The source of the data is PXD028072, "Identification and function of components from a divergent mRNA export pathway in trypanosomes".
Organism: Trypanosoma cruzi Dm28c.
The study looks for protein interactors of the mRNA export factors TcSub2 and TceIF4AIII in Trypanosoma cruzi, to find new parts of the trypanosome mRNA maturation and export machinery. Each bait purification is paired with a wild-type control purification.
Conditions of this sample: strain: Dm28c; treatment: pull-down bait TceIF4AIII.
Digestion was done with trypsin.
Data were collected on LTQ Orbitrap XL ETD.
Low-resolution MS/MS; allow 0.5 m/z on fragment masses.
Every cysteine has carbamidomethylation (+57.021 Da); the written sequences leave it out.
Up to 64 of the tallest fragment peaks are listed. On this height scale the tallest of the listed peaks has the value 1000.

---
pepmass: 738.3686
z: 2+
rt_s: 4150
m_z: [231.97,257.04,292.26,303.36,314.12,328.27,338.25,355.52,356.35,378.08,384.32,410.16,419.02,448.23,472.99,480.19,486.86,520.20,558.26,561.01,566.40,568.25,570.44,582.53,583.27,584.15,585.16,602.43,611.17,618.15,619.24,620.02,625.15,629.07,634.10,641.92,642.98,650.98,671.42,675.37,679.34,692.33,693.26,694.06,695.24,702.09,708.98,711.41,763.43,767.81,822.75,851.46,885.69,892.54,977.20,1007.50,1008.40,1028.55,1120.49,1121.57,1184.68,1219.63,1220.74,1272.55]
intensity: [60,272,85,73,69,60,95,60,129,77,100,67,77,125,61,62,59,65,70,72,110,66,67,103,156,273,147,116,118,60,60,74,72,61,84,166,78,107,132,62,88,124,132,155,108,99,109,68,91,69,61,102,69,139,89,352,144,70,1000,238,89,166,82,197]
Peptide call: (ac)-TLVLDEADEMLGK (0.65); alternatively something else (0.35)
Precursor neutral mass: 1474.723 Da
Ion assignments: 1120.49 = y10, 1007.50 = y9, 584.15 = b5, 257.04 = b2, 1121.57 = y10 isotope, 1272.55 = b11, 1219.63 = y11, 1008.40 = y9 isotope, 892.54 = y8, 356.35 = b3, 448.23 = y4, 692.33 = y6, 566.40 = b5-H2O, 338.25 = b3-H2O, 763.43 = y7, 1220.74 = y11 isotope, 561.01 = y10++, 1028.55 = b9, 675.37 = y6-NH3, 328.27 = a3